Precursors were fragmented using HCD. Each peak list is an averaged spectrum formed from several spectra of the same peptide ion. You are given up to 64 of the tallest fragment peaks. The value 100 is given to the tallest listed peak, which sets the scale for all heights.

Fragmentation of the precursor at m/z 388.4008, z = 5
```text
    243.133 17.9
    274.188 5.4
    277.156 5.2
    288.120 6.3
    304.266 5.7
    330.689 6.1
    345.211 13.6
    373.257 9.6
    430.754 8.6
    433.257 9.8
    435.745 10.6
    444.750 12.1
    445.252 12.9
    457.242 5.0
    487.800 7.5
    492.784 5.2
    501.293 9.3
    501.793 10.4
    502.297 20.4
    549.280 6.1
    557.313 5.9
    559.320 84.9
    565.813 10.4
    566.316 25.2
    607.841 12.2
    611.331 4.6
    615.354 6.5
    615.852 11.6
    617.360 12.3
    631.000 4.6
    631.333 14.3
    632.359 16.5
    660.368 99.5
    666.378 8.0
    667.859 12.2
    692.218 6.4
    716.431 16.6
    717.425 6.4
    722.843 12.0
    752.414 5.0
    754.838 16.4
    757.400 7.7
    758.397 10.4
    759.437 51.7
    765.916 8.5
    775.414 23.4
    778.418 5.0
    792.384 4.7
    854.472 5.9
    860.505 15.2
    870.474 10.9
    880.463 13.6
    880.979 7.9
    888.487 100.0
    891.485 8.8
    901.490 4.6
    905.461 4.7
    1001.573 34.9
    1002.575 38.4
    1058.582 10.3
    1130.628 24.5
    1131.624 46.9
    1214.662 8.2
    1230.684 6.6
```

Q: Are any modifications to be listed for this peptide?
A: Yes (oxidation on M8).

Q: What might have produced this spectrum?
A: LYRPGTSM[Oxidation]QEVTGEVVR [confident]

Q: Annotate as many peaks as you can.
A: 274.19: y2, 277.16: b2, 288.12: internal TGE, 330.69: y6 2+, 373.26: y3, 433.26: b3, 435.75: y8-H2O 2+, 444.75: y8 2+, 445.25: y8 2+ iso1, 502.30: y4, 559.32: y5, 660.37: y6, 757.40: b7-H2O, 758.40: b7-NH3, 759.44: y7, 775.41: b7, 870.47: y8-H2O, 888.49: y8

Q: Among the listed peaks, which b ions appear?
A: b2, b3 and b7.

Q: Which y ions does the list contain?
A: y2, y3, y4, y5, y6, y7 and y8.

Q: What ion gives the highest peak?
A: Ion y8 is the peak at m/z 888.487: the last 8 residues (EVTGEVVR), charge 1+.

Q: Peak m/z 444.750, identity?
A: m/z 444.750 is y8 2+: the last 8 residues (EVTGEVVR), charge 2+.